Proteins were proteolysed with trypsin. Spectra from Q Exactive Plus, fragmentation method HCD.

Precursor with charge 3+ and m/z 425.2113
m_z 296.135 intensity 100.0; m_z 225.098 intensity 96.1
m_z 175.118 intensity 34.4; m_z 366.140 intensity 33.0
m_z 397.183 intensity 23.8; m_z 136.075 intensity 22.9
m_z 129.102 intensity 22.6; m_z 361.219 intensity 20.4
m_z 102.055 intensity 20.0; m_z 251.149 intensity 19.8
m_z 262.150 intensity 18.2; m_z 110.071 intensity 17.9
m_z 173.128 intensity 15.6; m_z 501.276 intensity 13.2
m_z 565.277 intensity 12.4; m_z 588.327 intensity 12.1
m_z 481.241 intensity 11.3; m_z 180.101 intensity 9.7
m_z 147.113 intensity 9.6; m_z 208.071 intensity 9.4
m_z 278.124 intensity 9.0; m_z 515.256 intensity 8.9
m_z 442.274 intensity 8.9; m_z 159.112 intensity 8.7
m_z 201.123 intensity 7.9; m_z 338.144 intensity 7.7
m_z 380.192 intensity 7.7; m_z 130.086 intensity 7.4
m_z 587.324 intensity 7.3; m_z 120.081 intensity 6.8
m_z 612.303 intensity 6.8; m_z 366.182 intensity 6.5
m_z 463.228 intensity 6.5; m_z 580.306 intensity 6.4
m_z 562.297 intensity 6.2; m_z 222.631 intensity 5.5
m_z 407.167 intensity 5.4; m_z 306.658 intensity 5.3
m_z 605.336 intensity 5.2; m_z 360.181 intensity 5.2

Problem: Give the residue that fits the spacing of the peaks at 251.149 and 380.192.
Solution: The two peaks differ by 129.043; this matches glutamate (E), residue mass 129.043.

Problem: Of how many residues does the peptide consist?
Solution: Residue count: 11.

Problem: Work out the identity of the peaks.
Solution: 175.118 [y1+ +R], 262.150 [y2+ +S], 361.219 [y3+ +V], 565.277 [y5+ +GM[Oxidation]], 251.149 [b2+ +LH], 380.192 [b3+ +E], 481.241 [b4+ +T], 580.306 [b5+ +V], 501.276 [y5-CH4SO+], 463.228 [b4-H2O+], 562.297 [b5-H2O+], 102.055 [Imm-E], 110.071 [Imm-H]

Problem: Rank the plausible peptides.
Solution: LHETVEGM[Oxidation]VSR
Reliability: almost certain
Other contenders: none

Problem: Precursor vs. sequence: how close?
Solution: Referenced to the computed m/z of 425.2117, the error is -0.9 ppm.

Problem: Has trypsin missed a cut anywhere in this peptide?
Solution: No.

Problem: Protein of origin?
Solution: SIS domain-containing protein (Mp_6g14330, A0AAF6BRY2), residues 463 to 473 (not unique: other genes encoding it, 1).

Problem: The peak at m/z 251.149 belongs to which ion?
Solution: m/z: 251.149 | Ion: b2+ | Description: the first 2 residues (LH), charge 1+